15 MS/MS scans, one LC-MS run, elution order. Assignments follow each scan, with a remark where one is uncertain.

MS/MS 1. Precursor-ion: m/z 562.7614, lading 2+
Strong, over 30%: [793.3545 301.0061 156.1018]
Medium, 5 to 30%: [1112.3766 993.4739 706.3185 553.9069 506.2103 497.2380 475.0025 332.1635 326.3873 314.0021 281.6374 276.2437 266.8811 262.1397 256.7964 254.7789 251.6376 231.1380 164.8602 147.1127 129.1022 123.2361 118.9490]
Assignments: 793.3545 (y(7)), 332.1635 (b(2)), 129.1022 (y(1)-18), 262.1397 (y(2)), 147.1127 (y(1)), 506.2103 (y(4)), 993.4739 (y(8)), 706.3185 (y(6)), 497.2380 (y(8)^2)
Possible peptides:
  MK[+72.0211]STVEDDK (0.90)
Bonds covered: 6 of 8; Residues the ladder does not order: T4-V5, E6-D7

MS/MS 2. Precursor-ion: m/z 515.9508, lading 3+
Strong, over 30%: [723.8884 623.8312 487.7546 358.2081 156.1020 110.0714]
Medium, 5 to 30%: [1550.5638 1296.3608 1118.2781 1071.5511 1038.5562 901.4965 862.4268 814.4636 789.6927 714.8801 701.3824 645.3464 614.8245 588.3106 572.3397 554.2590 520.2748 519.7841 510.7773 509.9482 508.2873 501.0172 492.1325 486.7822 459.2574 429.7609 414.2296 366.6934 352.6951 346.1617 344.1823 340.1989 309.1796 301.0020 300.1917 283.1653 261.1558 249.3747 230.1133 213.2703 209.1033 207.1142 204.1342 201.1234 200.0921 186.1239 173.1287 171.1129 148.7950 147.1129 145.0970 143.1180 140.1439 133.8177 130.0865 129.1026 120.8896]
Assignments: 358.2081 (y(4)), 723.8884 (y(13)^2), 110.0714 (immonium H), 487.7546 (b(8)^2), 623.8312 (y(12)^2), 366.6934 (b(6)^2), 901.4965 (y(9)), 129.1026 (y(1)-18), 701.3824 (y(7)), 300.1917 (b(2)), 509.9482 (precursor-18^3), 614.8245 (y(12)-18^2), 519.7841 (y(10)^2), 209.1033 (int(AH)), 508.2873 (b(4)), 714.8801 (y(13)-18^2), 130.0865 (y(1)-17), 173.1287 (int(SL-28)), 510.7773 (y(10)-18^2), 1038.5562 (y(10)), 204.1342 (y(2)), 261.1558 (y(3)), 572.3397 (y(6)), 340.1989 (y(4)-18), 147.1129 (y(1)), 459.2574 (y(5)), 283.1653 (b(2)-17), 588.3106 (y(11)^2), 346.1617 (int(AHH)), 201.1234 (int(SL)), 814.4636 (y(8)), 186.1239 (y(2)-18), 414.2296 (b(7)-18^2), 344.1823 (int(ELT)), 645.3464 (b(5))
Possible peptides:
  VK[+72.0211]AHHSLELTPGGK (0.90)
Bonds covered: 13 of 13; Protein: Apolipophorins (LOC113210405, A0A9C6UD72); Protein positions: 1343-1356; Residues the ladder does not order: none

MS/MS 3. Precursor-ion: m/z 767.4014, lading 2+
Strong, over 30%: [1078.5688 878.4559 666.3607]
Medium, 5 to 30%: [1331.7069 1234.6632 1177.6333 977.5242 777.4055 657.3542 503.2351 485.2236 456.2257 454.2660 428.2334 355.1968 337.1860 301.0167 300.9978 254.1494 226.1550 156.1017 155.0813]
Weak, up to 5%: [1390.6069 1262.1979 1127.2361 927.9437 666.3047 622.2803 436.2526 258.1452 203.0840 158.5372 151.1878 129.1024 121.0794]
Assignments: 666.3607 (y(12)^2), 1078.5688 (y(9)), 878.4559 (y(7)), 657.3542 (y(12)-18^2), 977.5242 (y(8)), 254.1494 (int(PGV)), 155.0813 (int(PG)), 1234.6632 (y(11)), 1331.7069 (y(12)), 777.4055 (y(6)), 1177.6333 (y(10)), 454.2660 (int(PGVTV)), 456.2257 (b(5)), 355.1968 (int(PGVT)), 428.2334 (a(5)), 203.0840 (b(2)), 258.1452 (y(2)-17), 129.1024 (y(1)-18)
Possible peptides:
  MAPGVTVTNSTK[+72.0211]QK (0.85)
Bonds covered: 7 of 13; Protein: Large ribosomal subunit protein uL6 (LOC113208369, A0A6J1SP72); Protein positions: 126-139; Residues the ladder does not order: M1-A2, N9-K14

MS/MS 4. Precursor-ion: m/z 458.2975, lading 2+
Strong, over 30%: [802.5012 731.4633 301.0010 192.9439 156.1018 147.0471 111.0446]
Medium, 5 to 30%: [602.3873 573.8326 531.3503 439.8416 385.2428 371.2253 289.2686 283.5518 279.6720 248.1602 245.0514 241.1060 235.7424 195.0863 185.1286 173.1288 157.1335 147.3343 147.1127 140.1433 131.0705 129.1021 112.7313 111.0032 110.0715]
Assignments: 731.4633 (y(6)), 802.5012 (y(7)), 157.1335 (a(2)), 531.3503 (y(5)), 185.1286 (b(2)), 129.1021 (y(1)-18), 248.1602 (y(2)), 371.2253 (int(K[+72.0211]GI)), 385.2428 (b(3)), 147.1127 (y(1))
Possible peptides:
  LAK[+72.0211]GILTK (0.90)
Bonds covered: 5 of 7; Residues the ladder does not order: G4-L6

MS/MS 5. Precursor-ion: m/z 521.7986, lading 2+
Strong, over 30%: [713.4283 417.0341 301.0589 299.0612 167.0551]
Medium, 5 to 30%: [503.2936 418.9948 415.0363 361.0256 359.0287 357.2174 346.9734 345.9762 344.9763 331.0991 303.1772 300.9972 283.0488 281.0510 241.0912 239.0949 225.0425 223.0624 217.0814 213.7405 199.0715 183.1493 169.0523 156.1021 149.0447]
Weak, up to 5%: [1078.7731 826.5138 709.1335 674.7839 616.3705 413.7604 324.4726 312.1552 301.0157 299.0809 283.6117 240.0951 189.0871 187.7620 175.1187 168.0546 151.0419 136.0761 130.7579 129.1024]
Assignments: 713.4283 (y(6)), 357.2174 (y(6)^2), 503.2936 (y(4)), 303.1772 (y(3)), 199.0715 (b(2)-18), 217.0814 (b(2)), 826.5138 (y(7)), 616.3705 (y(5)), 189.0871 (a(2)), 413.7604 (y(7)^2), 312.1552 (b(3)-18), 175.1187 (y(1))
Possible peptides:
  ESLPLK[+72.0211]GAR (0.90)
Bonds covered: 6 of 8; Protein: Adenosylhomocysteinase (LOC113206074, A0A6J1SEM6); Protein positions: 41-49; Residues the ladder does not order: E1-S2, G7-A8

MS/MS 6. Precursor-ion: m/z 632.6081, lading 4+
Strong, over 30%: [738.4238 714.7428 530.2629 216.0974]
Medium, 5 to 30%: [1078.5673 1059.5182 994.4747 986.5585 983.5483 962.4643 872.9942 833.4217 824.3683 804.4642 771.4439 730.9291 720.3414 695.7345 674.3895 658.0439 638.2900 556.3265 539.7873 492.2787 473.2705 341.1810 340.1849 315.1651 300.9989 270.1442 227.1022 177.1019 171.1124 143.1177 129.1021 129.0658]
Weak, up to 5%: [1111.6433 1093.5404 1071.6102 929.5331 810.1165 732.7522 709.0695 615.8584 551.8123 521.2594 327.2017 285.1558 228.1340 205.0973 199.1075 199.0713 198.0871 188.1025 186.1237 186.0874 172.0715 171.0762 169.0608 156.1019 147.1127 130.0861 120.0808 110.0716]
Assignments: 216.0974 (b(2)), 738.4238 (y(20)^3), 714.7428 (y(19)^3), 771.4439 (y(21)^3), 983.5483 (y(9)), 872.9942 (y(15)^2), 492.2787 (y(9)^2), 315.1651 (b(3)), 129.1021 (y(1)-18), 804.4642 (y(14)^2), 171.1124 (int(VA)), 143.1177 (int(VA-28)), 695.7345 (y(18)^3), 129.0658 (int(AG)), 473.2705 (y(5)), 986.5585 (y(17)^2), 556.3265 (y(10)^2), 658.0439 (y(17)^3), 730.9291 (y(13)^2), 674.3895 (y(12)^2), 1111.6433 (y(10)), 110.0716 (immonium H), 929.5331 (y(16)^2), 120.0808 (immonium F), 147.1127 (y(1)), 285.1558 (int(NVA)), 199.0713 (b(2)-17), 228.1340 (y(5)-18^2), 188.1025 (a(2)), 130.0861 (y(1)-17), 1071.6102 (y(19)^2), 198.0871 (b(2)-18)
Possible peptides:
  TNVAGLNLHFIHVKPK[+72.0211]NVPAGTK (0.85)
Bonds covered: 14 of 22; Protein: Epoxide hydrolase (LOC113206119, A0A6J1SGX5); Protein positions: 123-145; Residues the ladder does not order: T1-N2, H12-V13, P15-V18, P19-T22

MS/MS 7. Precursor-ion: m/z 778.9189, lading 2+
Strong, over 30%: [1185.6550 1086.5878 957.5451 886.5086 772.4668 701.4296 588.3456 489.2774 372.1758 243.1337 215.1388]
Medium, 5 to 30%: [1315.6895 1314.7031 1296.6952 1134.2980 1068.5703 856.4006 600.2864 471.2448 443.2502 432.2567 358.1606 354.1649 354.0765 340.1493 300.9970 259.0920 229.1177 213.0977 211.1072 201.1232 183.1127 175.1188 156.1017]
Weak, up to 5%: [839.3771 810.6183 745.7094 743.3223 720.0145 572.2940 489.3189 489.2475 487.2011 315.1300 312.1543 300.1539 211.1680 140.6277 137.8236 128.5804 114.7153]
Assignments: 1086.5878 (y(10)), 489.2774 (y(4)), 957.5451 (y(9)), 243.1337 (b(2)), 886.5086 (y(8)), 372.1758 (b(3)), 588.3456 (y(5)), 772.4668 (y(7)), 701.4296 (y(6)), 215.1388 (a(2)), 1185.6550 (y(11)), 1314.7031 (y(12)), 259.0920 (int(EE)), 175.1188 (y(1)), 856.4006 (b(8)), 471.2448 (b(4)), 432.2567 (y(3)), 201.1232 (int(EV-28)), 229.1177 (int(EV)), 443.2502 (a(4)), 358.1606 (int(EEV)), 1296.6952 (y(12)-18), 340.1493 (int(EEV-18)), 600.2864 (b(5)), 211.1072 (int(EV-18)), 354.1649 (b(3)-18), 839.3771 (b(8)-17), 572.2940 (a(5)), 487.2011 (int(EEVE)), 300.1539 (int(VEA)), 315.1300 (int(EAN))
Possible peptides:
  LEEVEANAIVGGK[+72.0211]R (0.90)
Bonds covered: 11 of 13; Residues the ladder does not order: L1-E2, G12-K13

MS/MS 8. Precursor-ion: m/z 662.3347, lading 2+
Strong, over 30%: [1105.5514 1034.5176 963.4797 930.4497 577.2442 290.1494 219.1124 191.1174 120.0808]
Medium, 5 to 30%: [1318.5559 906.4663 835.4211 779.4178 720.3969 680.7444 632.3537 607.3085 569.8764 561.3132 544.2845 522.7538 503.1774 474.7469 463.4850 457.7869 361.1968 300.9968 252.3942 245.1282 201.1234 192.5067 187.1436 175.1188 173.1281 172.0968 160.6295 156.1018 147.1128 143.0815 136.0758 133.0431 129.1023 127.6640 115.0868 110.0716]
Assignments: 963.4797 (y(8)), 219.1124 (b(2)), 191.1174 (a(2)), 290.1494 (b(3)), 1105.5514 (y(10)), 1034.5176 (y(9)), 120.0808 (immonium F), 835.4211 (y(6)), 607.3085 (y(4)), 720.3969 (y(5)), 129.1023 (y(1)-18), 147.1128 (y(1)), 115.0868 (int(AA-28)), 906.4663 (y(7)), 143.0815 (int(AA))
Possible peptides:
  AFAAGADIK[+72.0211]EMK (0.90)
Bonds covered: 8 of 11; Residues the ladder does not order: A1-F2, K9-M11

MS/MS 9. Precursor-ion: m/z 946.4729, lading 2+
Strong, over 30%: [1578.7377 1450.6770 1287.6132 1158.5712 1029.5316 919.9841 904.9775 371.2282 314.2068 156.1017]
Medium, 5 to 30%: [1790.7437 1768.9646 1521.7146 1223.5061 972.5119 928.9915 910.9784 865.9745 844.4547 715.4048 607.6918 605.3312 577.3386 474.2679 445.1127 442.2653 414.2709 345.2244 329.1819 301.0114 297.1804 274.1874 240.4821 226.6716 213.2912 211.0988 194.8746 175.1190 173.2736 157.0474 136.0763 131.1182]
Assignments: 1578.7377 (y(14)), 1287.6132 (y(11)), 1450.6770 (y(12)), 314.2068 (b(2)), 371.2282 (b(3)), 1158.5712 (y(10)), 1029.5316 (y(9)), 175.1190 (y(1)), 345.2244 (y(3)), 442.2653 (b(4)), 329.1819 (int(K[+72.0211]GA)), 474.2679 (y(4)), 844.4547 (y(7)), 972.5119 (y(8)), 1521.7146 (y(13)), 274.1874 (y(2)), 414.2709 (a(4)), 715.4048 (y(6)), 605.3312 (b(5)), 136.0763 (immonium Y), 297.1804 (b(2)-17)
Possible peptides:
  LK[+72.0211]GAYEEGQEQLEAVR (0.90)
Bonds covered: 13 of 15; Residues the ladder does not order: L1-K2, Q11-L12

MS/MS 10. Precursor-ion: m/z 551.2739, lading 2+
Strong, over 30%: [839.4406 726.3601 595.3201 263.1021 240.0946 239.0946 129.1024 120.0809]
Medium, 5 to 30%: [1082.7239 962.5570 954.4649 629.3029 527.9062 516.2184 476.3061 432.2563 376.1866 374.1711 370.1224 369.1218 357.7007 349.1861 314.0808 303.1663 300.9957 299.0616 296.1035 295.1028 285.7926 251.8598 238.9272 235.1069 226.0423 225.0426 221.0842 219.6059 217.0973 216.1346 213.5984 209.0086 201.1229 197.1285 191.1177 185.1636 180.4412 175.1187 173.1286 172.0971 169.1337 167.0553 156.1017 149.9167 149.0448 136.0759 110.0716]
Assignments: 595.3201 (y(4)), 726.3601 (y(5)), 839.4406 (y(6)), 120.0809 (immonium F), 263.1021 (b(2)), 235.1069 (a(2)), 376.1866 (b(3)), 954.4649 (y(7)), 432.2563 (y(3)), 136.0759 (immonium Y), 175.1187 (y(1))
Possible peptides:
  FDLMYGK[+72.0211]R (0.90)
Bonds covered: 6 of 7; Protein: Tubulin alpha chain (KUF71_001440, A0AAE1HJU3); Protein positions: 391-398; Residues the ladder does not order: G6-K7

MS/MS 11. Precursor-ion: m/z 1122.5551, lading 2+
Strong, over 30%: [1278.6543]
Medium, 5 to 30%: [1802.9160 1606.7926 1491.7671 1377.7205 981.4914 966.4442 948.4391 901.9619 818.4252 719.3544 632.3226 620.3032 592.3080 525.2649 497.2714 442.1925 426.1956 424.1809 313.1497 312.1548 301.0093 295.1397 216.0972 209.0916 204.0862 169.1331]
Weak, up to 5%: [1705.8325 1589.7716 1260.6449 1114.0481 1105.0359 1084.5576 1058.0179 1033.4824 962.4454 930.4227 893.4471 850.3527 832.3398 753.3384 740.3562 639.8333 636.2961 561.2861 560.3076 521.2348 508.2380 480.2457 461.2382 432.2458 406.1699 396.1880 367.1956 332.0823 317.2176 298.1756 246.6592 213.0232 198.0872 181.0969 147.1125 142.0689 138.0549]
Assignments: 1278.6543 (y(11)), 948.4391 (b(9)-18), 1802.9160 (y(16)), 424.1809 (b(4)-18), 525.2649 (int(PVDNV)), 1606.7926 (y(14)), 901.9619 (y(16)^2), 313.1497 (int(PSQ)), 719.3544 (y(7)), 216.0972 (int(SQ)), 620.3032 (b(6)-18), 966.4442 (b(9)), 1491.7671 (y(13)), 442.1925 (b(4)), 426.1956 (int(PVDN)), 1377.7205 (y(12)), 981.4914 (y(9)), 818.4252 (y(8)), 312.1548 (int(PVD)), 209.0916 (b(2)-18), 295.1397 (int(PSQ-18)), 632.3226 (y(6)), 560.3076 (int(VPK[+72.0211]Y)), 147.1125 (y(1)), 432.2458 (y(4)), 317.2176 (y(3)), 561.2861 (y(5)), 198.0872 (int(SQ-18)), 461.2382 (int(PK[+72.0211]Y)), 521.2348 (b(5)-18), 1114.0481 (precursor-17^2), 753.3384 (b(7)), 639.8333 (y(11)^2), 298.1756 (int(PK[+72.0211])), 850.3527 (b(8)-17), 1260.6449 (y(11)-18), 893.4471 (y(16)-17^2), 1589.7716 (y(14)-17)
Possible peptides:
  EPSQPVDNVPK[+72.0211]YVSAEDAVK (0.90)
Bonds covered: 13 of 19; Protein: 4-hydroxybutyrate coenzyme A transferase (LOC113202499, A0A6J1S001); Protein positions: 45-64; Residues the ladder does not order: E1-Q4, P5-V6, P10-K11, A18-V19

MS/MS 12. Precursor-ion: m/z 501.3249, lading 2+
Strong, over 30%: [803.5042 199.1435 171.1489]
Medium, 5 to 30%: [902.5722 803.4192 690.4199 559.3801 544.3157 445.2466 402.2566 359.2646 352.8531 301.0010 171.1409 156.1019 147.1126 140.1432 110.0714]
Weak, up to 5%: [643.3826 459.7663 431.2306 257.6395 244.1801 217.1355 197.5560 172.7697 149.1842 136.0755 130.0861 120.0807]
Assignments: 803.5042 (y(6)), 171.1489 (a(2)), 199.1435 (b(2)), 690.4199 (y(5)), 445.2466 (int(LMK[+72.0211])), 559.3801 (y(4)), 544.3157 (int(VLMK[+72.0211])), 902.5722 (y(7)), 147.1126 (y(1)), 402.2566 (y(6)^2), 359.2646 (y(3)), 431.2306 (int(MK[+72.0211]V)), 643.3826 (b(5)), 130.0861 (y(1)-17)
Possible peptides:
  VVLMK[+72.0211]VLK (0.75)

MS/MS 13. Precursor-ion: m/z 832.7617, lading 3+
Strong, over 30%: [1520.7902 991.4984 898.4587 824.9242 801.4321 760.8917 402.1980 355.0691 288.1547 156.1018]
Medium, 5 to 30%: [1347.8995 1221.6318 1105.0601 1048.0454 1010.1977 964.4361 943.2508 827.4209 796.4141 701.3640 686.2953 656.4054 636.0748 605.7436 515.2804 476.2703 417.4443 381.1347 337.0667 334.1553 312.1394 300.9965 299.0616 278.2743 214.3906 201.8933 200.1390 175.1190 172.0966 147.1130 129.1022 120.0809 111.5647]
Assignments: 991.4984 (y(17)^2), 288.1547 (b(2)), 402.1980 (b(3)), 898.4587 (y(16)^2), 760.8917 (y(13)^2), 824.9242 (y(15)^2), 1520.7902 (y(13)), 801.4321 (y(7)), 515.2804 (b(4)), 129.1022 (y(1)-18), 1221.6318 (y(10)), 476.2703 (y(4)), 1105.0601 (y(19)^2), 796.4141 (y(14)^2), 1048.0454 (y(18)^2), 701.3640 (b(5)), 120.0809 (immonium F), 334.1553 (int(WF)), 147.1130 (y(1))
Possible peptides:
  SK[+72.0211]NIWFGAPTTYEKPLDTVEK (0.90)
Bonds covered: 11 of 20; Residues the ladder does not order: S1-K2, P9-T11, Y12-K14, P15-D17, T18-E20

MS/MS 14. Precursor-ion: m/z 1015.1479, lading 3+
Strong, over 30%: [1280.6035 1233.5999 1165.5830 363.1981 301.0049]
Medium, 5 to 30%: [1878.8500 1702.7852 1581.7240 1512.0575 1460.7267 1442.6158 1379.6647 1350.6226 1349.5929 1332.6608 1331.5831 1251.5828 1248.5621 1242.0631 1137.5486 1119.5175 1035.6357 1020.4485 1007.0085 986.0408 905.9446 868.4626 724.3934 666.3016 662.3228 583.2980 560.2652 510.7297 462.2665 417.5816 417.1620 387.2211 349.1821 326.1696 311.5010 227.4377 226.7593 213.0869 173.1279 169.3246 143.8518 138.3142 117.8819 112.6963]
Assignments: 1165.5830 (y(10)), 1280.6035 (y(11)), 363.1981 (y(3)), 462.2665 (y(4)), 666.3016 (b(11)-17^2), 1581.7240 (y(14)), 583.2980 (y(10)^2), 1331.5831 (b(11)-17), 1379.6647 (y(12)), 417.1620 (int(SDVD)), 387.2211 (int(VVST)), 724.3934 (y(6))
Possible peptides:
  HPPK[+86.0368]N[+0.9840]WGDVETLSDVDPTNEYVVSTR as its M+1 isotope (0.35)

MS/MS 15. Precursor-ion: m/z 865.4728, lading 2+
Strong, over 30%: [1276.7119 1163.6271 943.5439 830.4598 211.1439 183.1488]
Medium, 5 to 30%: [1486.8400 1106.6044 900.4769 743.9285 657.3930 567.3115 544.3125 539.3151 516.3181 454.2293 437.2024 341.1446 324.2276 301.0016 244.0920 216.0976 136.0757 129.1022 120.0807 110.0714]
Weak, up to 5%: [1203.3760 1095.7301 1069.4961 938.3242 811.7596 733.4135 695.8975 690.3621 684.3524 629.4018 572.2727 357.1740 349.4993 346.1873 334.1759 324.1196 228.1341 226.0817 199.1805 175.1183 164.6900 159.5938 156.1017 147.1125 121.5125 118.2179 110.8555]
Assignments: 830.4598 (y(7)), 1163.6271 (y(10)), 1276.7119 (y(11)), 183.1488 (int(PI-28)), 211.1439 (int(PI)), 943.5439 (y(8)), 743.9285 (y(13)^2), 341.1446 (b(3)), 1106.6044 (y(9)), 244.0920 (b(2)), 324.2276 (int(PIL)), 216.0976 (a(2)), 657.3930 (int(PILGYL)), 454.2293 (b(4)), 437.2024 (b(4)-17), 129.1022 (y(1)-18), 900.4769 (b(8)), 1486.8400 (y(13)), 136.0757 (immonium Y), 544.3125 (int(PILGY)), 567.3115 (b(5)), 539.3151 (a(5)), 226.0817 (b(2)-18), 147.1125 (y(1)), 324.1196 (b(3)-17), 334.1759 (int(LGY)), 684.3524 (int(PGSK[+72.0211]EL)), 733.4135 (y(6))
Possible peptides:
  NEPILGYLPGSK[+72.0211]ELK (0.85)
Bonds covered: 9 of 14; Residues the ladder does not order: N1-E2, G10-L14

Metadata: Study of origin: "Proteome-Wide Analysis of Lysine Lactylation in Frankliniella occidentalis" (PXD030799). The sample analysed here came from Frankliniella sp. BIOUG14947-G11. Survey of lysine lactylation across the proteome of the western flower thrips, a vector of plant viruses. Whole thrips proteins were digested and lactylated peptides were enriched with an anti-lactyllysine antibody; there are no experimental groups. Sample conditions: material: whole insect; extract: anti-lactyllysine immunoaffinity enrichment. The proteins underwent trypsin digestion. Recorded with HCD fragmentation (instrument: Q Exactive HF).